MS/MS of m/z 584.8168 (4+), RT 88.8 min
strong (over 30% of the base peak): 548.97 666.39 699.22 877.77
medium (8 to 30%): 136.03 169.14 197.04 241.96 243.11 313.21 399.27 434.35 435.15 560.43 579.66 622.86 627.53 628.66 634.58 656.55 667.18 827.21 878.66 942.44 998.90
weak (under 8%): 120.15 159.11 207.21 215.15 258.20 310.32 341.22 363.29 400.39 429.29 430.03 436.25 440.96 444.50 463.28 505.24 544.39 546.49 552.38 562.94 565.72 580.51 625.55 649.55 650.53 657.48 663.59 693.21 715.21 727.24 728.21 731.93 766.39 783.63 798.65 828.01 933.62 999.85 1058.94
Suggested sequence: SGPVLETALRPLYAAYEAMKR, probability 0.99
Precursor mass error: +1.0 ppm; Share of listed intensity explained: 44%; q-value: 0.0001; From protein: Ribonuclease R (rnr, A0AAX3WLK4); Protein positions: 406-426; Protein's organism: Methylorubrum extorquens; Measured neutral mass: 2335.238 Da; Order not shown by the fragments: S1-P3, A8-A15, M19-R21
Annotated peaks:
136.03  imm. Y
241.96  b3
313.21  a4
341.22  b4
399.27  y6++
434.35  y3
435.15  y7++ or b9++
505.24  y4
628.66  y16+++
634.58  y5
666.39  y17+++ or b7-H2O
699.22  y18+++ or b13++
827.21  y14++
877.77  y15++
942.44  y16++
998.90  y17++

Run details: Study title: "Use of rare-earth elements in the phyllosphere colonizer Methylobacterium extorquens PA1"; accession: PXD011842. Sample from Methylorubrum extorquens PA1. Recorded for this sample: strain: PA1; material: bacterial cells. The proteins had been digested by trypsin. MS instrument: Orbitrap Fusion | fragmentation: HCD. Expect fragment mass errors of up to 0.5 m/z.